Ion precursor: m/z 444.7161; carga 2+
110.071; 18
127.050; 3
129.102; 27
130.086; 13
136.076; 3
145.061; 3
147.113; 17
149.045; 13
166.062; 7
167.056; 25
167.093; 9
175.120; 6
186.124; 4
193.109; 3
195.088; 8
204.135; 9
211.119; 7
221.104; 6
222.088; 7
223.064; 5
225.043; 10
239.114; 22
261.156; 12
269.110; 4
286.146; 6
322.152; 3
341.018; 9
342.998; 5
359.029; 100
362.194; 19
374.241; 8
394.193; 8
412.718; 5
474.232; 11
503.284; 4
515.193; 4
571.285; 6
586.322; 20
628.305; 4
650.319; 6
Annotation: 147.113 -> y1, 204.135 -> y2, 261.156 -> y3, 374.241 -> y4, 503.284 -> y5, 650.319 -> y6, 394.193 -> y7^2, 239.114 -> b2, 515.193 -> b4, 129.102 -> y1-H2O, 130.086 -> y1-NH3, 186.124 -> y2-H2O, 586.322 -> y6-CH4SO, 362.194 -> y7-CH4SO^2, 221.104 -> b2-H2O, 322.152 -> b3-CH4SO, 211.119 -> a2, 412.718 -> prec-CH4SO^2, 110.071 -> imm H
Candidates: {"THM(ox)ELGGK": "very strong, 99%"}
Modified residues: oxidation on M3; Theoretical neutral mass: 887.4171 Da; Bonds covered: 7 of 7; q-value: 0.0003; Measured neutral mass: 887.418 Da

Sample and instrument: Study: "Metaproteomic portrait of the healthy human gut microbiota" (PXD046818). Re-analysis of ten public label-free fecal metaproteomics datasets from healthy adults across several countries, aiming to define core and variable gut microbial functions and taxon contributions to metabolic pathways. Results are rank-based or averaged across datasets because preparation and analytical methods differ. Conditions of this sample: organism: human gut metagenome; material: feces; clinical group: healthy. The proteins had been digested by trypsin. How were the spectra acquired? On orbitrap, using HCD.